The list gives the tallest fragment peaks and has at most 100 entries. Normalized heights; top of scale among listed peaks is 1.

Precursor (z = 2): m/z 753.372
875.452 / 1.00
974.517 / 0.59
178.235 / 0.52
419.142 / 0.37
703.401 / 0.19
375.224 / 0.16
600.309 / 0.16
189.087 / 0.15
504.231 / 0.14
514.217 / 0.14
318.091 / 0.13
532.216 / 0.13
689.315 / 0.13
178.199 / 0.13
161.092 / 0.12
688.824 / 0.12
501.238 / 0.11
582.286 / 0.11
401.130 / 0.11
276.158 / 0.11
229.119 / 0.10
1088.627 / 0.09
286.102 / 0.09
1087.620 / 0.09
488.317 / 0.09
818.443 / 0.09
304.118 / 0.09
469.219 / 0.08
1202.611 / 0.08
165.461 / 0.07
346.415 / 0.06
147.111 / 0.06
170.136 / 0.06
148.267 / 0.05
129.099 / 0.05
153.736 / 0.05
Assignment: TSDDLVGDGSALVEK (99%)
Mods: none
Chemical formula: C62H104N16O27
Matched intensity: 69%
Backbone bonds with an ion: 10 of 14
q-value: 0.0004
Assignments: 875.45 [y9]; 974.52 [y10]; 419.14 [b4]; 703.40 [y7]; 375.22 [y3]; 189.09 [b2]; 504.23 [a5]; 514.22 [b5-H2O]; 318.09 [int. SDD]; 532.22 [b5]; 161.09 [a2]; 401.13 [b4-H2O]; 276.16 [y2]; 229.12 [int. DL]; 1088.63 [y11 isotope]; 286.10 [b3-H2O]; 1087.62 [y11]; 488.32 [y4]; 304.12 [b3]; 1202.61 [y12]; 147.11 [y1]

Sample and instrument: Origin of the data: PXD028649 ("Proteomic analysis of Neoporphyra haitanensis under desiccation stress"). The sample was sourced from Pyropia haitanensis. Recorded for this sample: material: thalli; treatment: hydrated (control). Digestion of the proteins employed trypsin. Acquired on Orbitrap Fusion Lumos with HCD.